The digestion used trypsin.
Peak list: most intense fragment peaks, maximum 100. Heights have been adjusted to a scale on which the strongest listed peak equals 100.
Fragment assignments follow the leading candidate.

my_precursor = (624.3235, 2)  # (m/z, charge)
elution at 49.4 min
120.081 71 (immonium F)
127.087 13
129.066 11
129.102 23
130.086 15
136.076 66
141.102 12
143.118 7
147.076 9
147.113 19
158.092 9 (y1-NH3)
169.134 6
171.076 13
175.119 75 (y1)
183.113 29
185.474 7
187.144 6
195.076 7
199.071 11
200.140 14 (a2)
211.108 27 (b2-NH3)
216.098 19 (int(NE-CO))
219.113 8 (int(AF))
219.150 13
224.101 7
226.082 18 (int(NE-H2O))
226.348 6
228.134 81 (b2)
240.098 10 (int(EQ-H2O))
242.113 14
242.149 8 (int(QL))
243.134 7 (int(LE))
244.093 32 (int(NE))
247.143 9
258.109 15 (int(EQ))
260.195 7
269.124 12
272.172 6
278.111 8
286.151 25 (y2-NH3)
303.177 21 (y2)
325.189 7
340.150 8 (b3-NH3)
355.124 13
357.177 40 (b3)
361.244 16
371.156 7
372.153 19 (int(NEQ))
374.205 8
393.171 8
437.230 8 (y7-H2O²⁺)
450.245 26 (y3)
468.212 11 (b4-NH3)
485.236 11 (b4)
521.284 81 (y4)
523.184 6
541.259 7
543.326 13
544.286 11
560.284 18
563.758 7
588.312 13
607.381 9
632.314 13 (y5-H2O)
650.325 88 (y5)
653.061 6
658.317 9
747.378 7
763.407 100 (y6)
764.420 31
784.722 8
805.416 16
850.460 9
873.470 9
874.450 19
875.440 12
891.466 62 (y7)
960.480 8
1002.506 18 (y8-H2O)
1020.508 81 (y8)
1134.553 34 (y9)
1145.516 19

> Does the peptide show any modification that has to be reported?
Modifications to report: none.

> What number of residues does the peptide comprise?
Peptide length = 10 residues.

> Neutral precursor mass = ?
1246.632 Da, where the mass equals 2 times (m/z − 1.00728).

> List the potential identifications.
INEQLEAFQR [firm]

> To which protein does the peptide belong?
Eukaryotic translation initiation factor 3 subunit L (PTSG_10220, F2UQN3, Salpingoeca rosetta), residues 200 to 209.

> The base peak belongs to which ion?
Peak m/z 763.407 -> y6: the last 6 residues (LEAFQR), charge 1+.